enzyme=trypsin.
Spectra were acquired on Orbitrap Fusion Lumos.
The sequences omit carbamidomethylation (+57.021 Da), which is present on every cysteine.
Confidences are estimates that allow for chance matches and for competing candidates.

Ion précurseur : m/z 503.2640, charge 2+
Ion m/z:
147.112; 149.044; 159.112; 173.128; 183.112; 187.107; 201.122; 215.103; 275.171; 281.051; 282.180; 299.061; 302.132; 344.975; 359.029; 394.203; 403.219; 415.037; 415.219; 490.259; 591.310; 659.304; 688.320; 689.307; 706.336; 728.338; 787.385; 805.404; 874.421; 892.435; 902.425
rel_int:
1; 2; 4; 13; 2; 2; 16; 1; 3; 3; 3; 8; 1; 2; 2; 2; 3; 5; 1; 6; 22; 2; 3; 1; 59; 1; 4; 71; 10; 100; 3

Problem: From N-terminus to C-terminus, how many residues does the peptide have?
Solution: 10 residues in total.

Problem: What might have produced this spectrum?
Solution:
  ISVDTSQGAK (99%)

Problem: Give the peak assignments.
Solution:
147.112,y1
159.112,internal SV-CO
173.128,a2
183.112,b2-H2O
187.107,internal SV
201.122,b2
215.103,internal VD
275.171,y3
282.180,b3-H2O
302.132,internal SVD
394.203,y8-H2O^2
415.219,b4
490.259,y5
591.310,y6
688.320,y7-H2O
689.307,y7-NH3
706.336,y7
805.404,y8
874.421,y9-H2O
892.435,y9